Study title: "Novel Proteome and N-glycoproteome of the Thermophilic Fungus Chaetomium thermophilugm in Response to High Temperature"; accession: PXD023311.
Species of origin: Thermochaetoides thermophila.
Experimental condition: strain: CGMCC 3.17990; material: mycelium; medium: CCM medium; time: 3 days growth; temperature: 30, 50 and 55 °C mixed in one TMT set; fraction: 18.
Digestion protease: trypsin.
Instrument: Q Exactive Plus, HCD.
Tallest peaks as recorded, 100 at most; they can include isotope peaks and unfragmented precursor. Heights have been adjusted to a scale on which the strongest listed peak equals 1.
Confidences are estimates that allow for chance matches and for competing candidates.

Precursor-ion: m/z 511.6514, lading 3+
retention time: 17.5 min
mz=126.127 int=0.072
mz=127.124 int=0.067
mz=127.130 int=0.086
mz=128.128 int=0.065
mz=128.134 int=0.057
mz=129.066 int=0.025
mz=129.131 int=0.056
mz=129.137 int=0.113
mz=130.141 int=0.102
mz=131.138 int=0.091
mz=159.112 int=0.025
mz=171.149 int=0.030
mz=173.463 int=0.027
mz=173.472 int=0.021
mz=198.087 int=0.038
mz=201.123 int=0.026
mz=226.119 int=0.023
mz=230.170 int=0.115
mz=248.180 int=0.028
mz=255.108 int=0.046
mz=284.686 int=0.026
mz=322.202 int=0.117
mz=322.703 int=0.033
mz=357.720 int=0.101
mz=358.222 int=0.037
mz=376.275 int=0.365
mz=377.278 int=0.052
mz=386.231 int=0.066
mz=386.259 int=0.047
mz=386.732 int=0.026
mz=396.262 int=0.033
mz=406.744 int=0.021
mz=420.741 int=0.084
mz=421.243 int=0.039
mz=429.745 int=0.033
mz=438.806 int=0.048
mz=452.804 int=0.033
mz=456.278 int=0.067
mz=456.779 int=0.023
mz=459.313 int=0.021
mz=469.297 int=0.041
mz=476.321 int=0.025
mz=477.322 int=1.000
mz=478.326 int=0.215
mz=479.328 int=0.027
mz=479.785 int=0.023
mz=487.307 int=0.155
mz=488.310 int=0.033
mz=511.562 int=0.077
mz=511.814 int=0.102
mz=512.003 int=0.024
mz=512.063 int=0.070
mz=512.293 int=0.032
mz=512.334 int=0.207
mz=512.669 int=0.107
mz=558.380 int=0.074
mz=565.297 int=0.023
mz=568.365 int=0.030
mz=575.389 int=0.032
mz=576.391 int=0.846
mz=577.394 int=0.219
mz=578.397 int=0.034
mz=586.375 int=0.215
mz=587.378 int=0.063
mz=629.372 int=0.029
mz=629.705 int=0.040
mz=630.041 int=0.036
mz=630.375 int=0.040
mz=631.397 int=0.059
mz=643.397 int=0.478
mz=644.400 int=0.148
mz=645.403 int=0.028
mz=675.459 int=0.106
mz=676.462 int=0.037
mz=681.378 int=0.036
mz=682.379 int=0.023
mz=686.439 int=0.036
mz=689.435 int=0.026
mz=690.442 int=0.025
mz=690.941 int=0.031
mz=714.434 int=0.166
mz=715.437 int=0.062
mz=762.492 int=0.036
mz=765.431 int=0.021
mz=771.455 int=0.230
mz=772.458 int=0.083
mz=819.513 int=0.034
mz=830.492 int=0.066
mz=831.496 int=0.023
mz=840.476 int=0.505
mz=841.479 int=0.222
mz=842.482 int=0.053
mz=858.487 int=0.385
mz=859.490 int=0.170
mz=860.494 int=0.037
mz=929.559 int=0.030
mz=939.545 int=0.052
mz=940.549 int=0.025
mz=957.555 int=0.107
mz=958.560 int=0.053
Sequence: (+229.16)-GVTVGAGSVVTK(+229.16) - very strong
Elemental formula: C62[13C]8H123N15[15N]2O20; Monoisotopic mass: 1531.9339 Da; Explained intensity: 78%; Cleavages seen: 10 of 11; Source protein: Acetyltransferase-like protein (CTHT_0049340, G0SB91); Taxon: Chaetomium thermophilum; Order taken from the database: G1-V2
Annotated peaks: 477.322 y_2, 576.391 y_3, 840.476 b_8-H2O, 643.397 b_5, 858.487 b_8, 376.275 y_1, 771.455 b_7, 841.479 b_8-H2O isotope, 577.394 y_3 isotope, 478.326 y_2 isotope, 586.375 b_4, 859.490 b_8 isotope, 714.434 b_6, 487.307 b_3, 644.400 b_5 isotope, 230.170 tag ion, 129.137 tag reporter, 957.555 b_9, 675.459 y_4, 130.141 tag reporter, 131.138 tag reporter, 127.130 tag reporter, 772.458 b_7 isotope, 558.380 y_3-H2O, 126.127 tag reporter, 127.124 tag reporter, 830.492 a_8, 128.128 tag reporter, 587.378 b_4 isotope, 715.437 b_6 isotope, 128.134 tag reporter, 129.131 tag reporter, 842.482 b_8-H2O 2nd isotope, 958.560 b_9 isotope, 939.545 b_9-H2O, 377.278 y_1 isotope, 386.259 b_2, 469.297 b_3-H2O, 676.462 y_4 isotope, 860.494 b_8 2nd isotope, 686.439 a_6, 762.492 y_5, 819.513 y_6, 578.397 y_3 2nd isotope, 488.310 b_3 isotope, 568.365 b_4-H2O, 929.559 y_8-H2O, 645.403 b_5 2nd isotope, 479.328 y_2 2nd isotope, 201.123 int(VT), 940.549 b_9-H2O isotope, 129.066 int(GA), 831.496 a_8 isotope, 459.313 a_3